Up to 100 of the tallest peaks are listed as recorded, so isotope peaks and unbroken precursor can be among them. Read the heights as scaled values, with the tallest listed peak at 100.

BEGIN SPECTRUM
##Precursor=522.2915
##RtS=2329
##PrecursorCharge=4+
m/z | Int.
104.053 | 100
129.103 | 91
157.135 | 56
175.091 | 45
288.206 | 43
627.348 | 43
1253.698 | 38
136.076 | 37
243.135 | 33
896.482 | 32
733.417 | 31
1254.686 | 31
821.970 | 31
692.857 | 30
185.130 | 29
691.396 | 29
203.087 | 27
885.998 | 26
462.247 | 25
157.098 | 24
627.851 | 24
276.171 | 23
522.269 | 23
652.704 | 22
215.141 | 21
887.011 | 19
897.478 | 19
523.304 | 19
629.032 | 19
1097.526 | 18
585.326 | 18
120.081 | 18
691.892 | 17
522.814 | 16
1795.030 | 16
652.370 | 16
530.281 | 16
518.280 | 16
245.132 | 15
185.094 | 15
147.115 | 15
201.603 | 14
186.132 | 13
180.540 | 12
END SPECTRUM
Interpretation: MALELFKPFIYSKLEEK
Confidence: near certain, 99%
Modifications: none | Formula: C100H156N20O26S | Intensity explained: 64% | Bond coverage: 8 of 16 | Protein: DNA-directed RNA polymerase subunit beta' (rpoC, A0A4P6HIE3) | Residues: 379-395
Assigned peaks: M immonium 104.053, F immonium 120.081, y1-H2O 129.103, Y immonium 136.076, y1 147.115, int AL-CO 157.135, a2 175.091, int AL 185.130, b2 203.087, int LE-CO 215.141, int LE 243.135, int PF 245.132, y10(2+) 627.348, y10(2+) iso1 627.851, y16(3+) 652.370, y16(3+) iso1 652.704, y11(2+) 691.396, y11(2+) iso1 691.892, y6 733.417, y14(2+) 885.998, y7 896.482, y7 iso1 897.478, y10 1253.698

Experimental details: Recorded for this sample: material: cells; genotype: wild type; treatment: electron donor: methanol; dose: 20 mM; medium: sulfate basal medium with cobalt and vitamin B12; time: mid-exponential phase. Enzymatic digestion was performed using trypsin. Mass spectrometer Orbitrap Exploris 480, fragmentation HCD.